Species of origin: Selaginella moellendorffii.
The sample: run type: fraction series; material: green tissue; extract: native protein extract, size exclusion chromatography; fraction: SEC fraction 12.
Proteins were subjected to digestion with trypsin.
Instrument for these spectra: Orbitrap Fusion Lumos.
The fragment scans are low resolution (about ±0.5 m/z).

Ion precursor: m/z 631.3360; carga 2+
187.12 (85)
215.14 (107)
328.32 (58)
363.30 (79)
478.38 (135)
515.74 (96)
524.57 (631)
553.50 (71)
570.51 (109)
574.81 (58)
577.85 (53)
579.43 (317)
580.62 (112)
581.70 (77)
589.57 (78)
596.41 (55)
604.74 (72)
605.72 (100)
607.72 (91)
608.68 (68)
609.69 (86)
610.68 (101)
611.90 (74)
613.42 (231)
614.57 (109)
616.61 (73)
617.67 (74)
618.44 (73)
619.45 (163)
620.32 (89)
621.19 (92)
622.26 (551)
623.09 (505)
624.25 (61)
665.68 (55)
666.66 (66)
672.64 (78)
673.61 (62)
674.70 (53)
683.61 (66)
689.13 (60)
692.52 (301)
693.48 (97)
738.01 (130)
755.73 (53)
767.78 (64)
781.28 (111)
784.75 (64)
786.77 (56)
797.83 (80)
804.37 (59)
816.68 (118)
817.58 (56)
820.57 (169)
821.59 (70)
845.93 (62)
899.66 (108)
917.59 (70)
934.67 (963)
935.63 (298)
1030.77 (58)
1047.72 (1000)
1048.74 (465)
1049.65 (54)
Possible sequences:
  TLINQLTDTDK (almost certain)
PTMs: none
Bond coverage: 7 of 10
Neutral mass: 1260.657 Da
Cleavage: one end was not made by the enzyme
Stretches of unproven order: T1-L2, T9-K11
Matched peaks: 363.30 [y3], 478.38 [y4], 579.43 [y5], 692.52 [y6], 820.57 [y7], 934.67 [y8], 1047.72 [y9], 524.57 [y9++], 215.14 [b2], 328.32 [b3], 570.51 [b5], 683.61 [b6], 784.75 [b7], 899.66 [b8], 917.59 [y8-NH3], 553.50 [b5-NH3], 665.68 [b6-H2O], 666.66 [b6-NH3], 622.26 [prec-H2O++], 580.62 [y5 isotope], 693.48 [y6 isotope], 821.59 [y7 isotope], 935.63 [y8 isotope], 1048.74 [y9 isotope]